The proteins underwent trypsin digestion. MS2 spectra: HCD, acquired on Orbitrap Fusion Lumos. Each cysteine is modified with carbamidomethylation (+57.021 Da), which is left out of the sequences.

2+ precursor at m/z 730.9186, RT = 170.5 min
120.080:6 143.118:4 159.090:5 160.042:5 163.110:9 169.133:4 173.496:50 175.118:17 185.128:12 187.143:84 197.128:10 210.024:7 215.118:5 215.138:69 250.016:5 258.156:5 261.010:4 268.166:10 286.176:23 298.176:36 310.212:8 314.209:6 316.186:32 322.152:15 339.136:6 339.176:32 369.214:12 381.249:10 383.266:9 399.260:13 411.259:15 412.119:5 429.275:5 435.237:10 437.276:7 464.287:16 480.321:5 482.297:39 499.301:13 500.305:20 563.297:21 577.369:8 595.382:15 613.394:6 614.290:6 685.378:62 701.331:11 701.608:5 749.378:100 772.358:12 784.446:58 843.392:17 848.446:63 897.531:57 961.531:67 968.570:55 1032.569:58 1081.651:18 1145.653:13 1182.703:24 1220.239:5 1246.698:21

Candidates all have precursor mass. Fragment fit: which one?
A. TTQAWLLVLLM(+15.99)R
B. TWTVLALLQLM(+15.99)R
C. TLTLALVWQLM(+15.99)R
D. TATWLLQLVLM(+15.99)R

C, i.e. TLTLALVWQLM(+15.99)R. Compare the matched b and y ions: 4 for A, 4 for B, 15 for C and 3 for D.

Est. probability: 99%
Ions assigned: y1 (175.118), y2 (322.152), y3 (435.237), y4 (563.297), y5 (749.378), y6 (848.446), y7 (961.531), y8 (1032.569), y9 (1145.653), y10 (1246.698), b2 (215.138), b3 (316.186), b4 (429.275), b5 (500.305), b6 (613.394), y2-CH4SO (258.156), y4-CH4SO (499.301), y5-CH4SO (685.378), y6-CH4SO (784.446), y7-CH4SO (897.531), y8-CH4SO (968.570), y9-CH4SO (1081.651), y10-CH4SO (1182.703), b2-H2O (197.128), b3-H2O (298.176), b4-H2O (411.259), b5-H2O (482.297), b6-H2O (595.382), a2 (187.143), internal-LA (185.128), internal-TLA-H2O (268.166), internal-TLA (286.176), internal-LTLA (399.260), immonium W (159.090)